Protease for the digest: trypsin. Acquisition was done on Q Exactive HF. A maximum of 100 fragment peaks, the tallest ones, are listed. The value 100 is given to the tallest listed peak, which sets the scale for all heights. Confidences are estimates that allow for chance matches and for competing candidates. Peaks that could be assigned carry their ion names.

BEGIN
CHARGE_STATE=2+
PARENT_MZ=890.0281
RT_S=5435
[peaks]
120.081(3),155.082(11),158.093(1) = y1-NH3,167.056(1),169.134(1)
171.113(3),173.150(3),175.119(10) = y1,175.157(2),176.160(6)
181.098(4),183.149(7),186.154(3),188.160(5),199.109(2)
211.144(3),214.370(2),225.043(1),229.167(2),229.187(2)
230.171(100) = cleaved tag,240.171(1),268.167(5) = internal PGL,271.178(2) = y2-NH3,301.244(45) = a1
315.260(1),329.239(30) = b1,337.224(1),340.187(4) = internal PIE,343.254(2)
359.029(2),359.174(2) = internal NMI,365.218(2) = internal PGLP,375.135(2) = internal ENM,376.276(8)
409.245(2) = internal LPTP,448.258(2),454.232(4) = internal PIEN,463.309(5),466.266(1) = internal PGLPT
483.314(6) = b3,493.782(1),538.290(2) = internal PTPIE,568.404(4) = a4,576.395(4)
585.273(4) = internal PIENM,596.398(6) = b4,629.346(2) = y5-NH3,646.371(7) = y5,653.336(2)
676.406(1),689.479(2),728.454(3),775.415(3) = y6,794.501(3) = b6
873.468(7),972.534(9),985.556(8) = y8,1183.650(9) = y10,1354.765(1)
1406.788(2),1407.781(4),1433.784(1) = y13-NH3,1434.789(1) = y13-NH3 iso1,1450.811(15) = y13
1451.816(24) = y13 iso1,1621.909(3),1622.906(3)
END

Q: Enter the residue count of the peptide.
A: Peptide length = 14 residues.

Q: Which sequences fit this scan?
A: (tmt)-VPGLPTPIENMILR
Conf.: almost certain

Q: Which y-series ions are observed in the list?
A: y1, y5, y6, y8, y10 and y13.

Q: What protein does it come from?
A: Pre-mRNA-processing-splicing factor 8 (Prpf8, Q99PV0), residues 728 to 741.